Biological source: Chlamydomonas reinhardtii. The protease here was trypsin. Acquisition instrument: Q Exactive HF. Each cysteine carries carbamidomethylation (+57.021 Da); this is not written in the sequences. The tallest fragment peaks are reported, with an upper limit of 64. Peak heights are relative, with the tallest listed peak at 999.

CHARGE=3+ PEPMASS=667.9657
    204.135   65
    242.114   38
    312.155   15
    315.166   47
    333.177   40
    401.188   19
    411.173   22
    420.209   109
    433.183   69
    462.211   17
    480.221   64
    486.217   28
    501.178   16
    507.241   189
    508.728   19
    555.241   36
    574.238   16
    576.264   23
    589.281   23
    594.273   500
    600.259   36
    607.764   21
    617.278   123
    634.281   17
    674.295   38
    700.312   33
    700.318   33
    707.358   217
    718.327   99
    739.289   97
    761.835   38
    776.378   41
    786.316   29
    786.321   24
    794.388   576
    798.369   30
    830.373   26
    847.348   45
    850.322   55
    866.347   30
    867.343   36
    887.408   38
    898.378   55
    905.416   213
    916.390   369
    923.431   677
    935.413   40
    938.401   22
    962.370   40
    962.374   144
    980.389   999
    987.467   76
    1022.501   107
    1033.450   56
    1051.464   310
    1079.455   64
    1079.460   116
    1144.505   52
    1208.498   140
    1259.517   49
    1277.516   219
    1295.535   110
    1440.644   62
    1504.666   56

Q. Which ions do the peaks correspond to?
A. y2 at 204.135, b2 at 242.114, a3 at 315.166, y3 at 333.177, y4 at 420.209, b7^2 at 433.183, b4 at 480.221, internal-HTM[+15.9949]D at 501.178, y5 at 507.241, y6-H2O at 576.264, a5 at 589.281, y6 at 594.273, b5 at 617.278, b6-H2O at 700.318, y7 at 707.358, b6 at 718.327, y14^2 at 761.835, y8-H2O at 776.378, y8 at 794.388, y15-CH4SO^2 at 798.369, y15^2 at 830.373, b7-H2O at 847.348, y9-H2O at 905.416, b8-CH4SO at 916.390, y9 at 923.431, b8-H2O at 962.374, b8 at 980.389, y10 at 1022.501, a9 at 1051.464, b9 at 1079.455, b10-CH4SO at 1144.505, b10 at 1208.498, b11-H2O at 1277.516, b11 at 1295.535, y14-H2O at 1504.666

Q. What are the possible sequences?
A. [+42.0106]-AQTHHTM[+15.9949]DVESLSSSEGK (near certain, 99%)

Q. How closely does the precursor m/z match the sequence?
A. The theoretical m/z is 667.9655, which gives an error of +0.4 ppm.

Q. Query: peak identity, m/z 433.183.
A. Ion: b7^2. m/z: 433.183. Corresponds to the first 7 residues (AQTHHTM), charge 2+.

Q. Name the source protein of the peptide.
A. GPR1/FUN34/yaaH family protein (CHLRE_17g702900v5, A0A2K3CP17), residues 2 to 19.